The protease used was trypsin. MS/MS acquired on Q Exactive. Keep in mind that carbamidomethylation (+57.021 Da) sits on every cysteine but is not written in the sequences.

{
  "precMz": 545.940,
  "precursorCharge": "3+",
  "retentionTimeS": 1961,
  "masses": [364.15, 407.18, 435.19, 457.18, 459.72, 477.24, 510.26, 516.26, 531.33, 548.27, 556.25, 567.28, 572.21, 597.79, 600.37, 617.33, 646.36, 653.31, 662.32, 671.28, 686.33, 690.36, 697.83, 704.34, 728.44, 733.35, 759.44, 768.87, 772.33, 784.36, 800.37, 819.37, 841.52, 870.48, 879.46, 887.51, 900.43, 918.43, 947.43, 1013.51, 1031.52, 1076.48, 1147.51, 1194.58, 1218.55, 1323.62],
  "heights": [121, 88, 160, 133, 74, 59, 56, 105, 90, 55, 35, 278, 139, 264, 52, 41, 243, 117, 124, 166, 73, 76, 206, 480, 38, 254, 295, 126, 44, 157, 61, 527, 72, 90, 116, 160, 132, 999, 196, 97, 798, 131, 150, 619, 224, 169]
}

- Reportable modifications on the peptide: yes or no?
  No reportable modification.

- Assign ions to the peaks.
  435.19 = int AAEY, 457.18 = int DHGF, 459.72 = y8++, 477.24 = int AEYI, 510.26 = y4, 516.26 = y9++, 567.28 = y5, 597.79 = y10++, 653.31 = y11-H2O++, 662.32 = y11++, 686.33 = y6-H2O, 697.83 = y12++, 704.34 = y6, 733.35 = y13++, 768.87 = y14++, 819.37 = y7, 900.43 = y8-H2O, 918.43 = y8, 1013.51 = y9-H2O, 1031.52 = y9, 1194.58 = y10, 1323.62 = y11

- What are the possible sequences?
  VAAAEYIVDHGFDTK
P(correct): 99%

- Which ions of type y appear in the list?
  y4, y5, y6, y7, y8, y9, y10, y11, y12, y13 and y14.

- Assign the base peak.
  m/z 918.43, ion y8, the last 8 residues (VDHGFDTK), charge 1+.